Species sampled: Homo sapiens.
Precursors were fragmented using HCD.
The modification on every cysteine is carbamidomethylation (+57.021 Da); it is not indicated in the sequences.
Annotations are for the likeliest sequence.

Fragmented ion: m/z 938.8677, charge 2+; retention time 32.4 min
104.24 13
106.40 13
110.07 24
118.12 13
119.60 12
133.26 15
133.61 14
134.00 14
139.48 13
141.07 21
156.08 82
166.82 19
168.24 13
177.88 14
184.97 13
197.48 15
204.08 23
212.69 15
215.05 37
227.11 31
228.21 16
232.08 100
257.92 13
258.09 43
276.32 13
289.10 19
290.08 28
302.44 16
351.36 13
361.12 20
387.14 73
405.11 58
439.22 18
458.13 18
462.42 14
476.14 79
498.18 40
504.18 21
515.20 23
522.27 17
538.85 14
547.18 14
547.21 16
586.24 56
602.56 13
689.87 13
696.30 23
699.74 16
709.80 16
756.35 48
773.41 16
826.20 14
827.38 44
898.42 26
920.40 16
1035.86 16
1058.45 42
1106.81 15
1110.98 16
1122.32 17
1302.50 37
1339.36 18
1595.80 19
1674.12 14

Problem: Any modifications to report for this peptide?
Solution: No, none.

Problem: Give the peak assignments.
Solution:
232.08: b2
156.08: y1
476.14: b4
387.14: y3
405.11: internal-CED
586.24: y5
756.35: y7
827.38: y8
1058.45: y10
498.18: y4-NH3
1302.50: y12
227.11: y2
290.08: internal-CE
898.42: y9
110.07: imm(H)
204.08: a2
515.20: y4
504.18: internal-CEDV
361.12: b3
289.10: internal-QC
458.13: b4-H2O

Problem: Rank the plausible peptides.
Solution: ACEDVDECAAGLAQCAH
Match confidence: 0.99